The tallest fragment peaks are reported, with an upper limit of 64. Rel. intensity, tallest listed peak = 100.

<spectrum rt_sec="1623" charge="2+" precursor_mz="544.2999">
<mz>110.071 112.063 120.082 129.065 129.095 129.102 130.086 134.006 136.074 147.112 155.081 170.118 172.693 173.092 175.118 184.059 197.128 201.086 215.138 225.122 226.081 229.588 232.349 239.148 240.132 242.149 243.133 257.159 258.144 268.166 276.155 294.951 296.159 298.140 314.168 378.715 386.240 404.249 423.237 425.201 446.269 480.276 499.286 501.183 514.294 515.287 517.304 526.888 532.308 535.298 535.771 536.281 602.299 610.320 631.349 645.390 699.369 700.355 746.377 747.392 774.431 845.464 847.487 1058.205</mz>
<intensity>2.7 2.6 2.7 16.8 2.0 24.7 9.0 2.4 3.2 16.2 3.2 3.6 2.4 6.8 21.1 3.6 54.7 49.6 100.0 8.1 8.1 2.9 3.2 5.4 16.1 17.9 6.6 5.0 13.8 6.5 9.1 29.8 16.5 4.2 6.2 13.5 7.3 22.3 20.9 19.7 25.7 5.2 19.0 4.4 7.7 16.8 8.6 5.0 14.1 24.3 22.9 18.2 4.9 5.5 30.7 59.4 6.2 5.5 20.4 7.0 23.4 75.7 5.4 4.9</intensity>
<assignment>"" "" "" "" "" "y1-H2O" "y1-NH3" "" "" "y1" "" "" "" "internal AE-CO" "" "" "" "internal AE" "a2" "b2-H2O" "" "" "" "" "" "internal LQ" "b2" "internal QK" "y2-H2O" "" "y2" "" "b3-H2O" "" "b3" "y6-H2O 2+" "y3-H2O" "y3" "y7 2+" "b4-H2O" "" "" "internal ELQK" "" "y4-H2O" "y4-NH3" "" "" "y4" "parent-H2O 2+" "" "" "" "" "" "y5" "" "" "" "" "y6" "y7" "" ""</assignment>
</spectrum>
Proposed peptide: EIAELQKEK [very high, 99%]
Calculated monoisotopic mass: 1086.5921 Da | Share of listed intensity explained: 62% | Bonds covered: 7 of 8 | Observed mass: 1086.585 Da | Stretches of unproven order: E1-I2

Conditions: organism=Homo sapiens. Precursor fragmentation: HCD.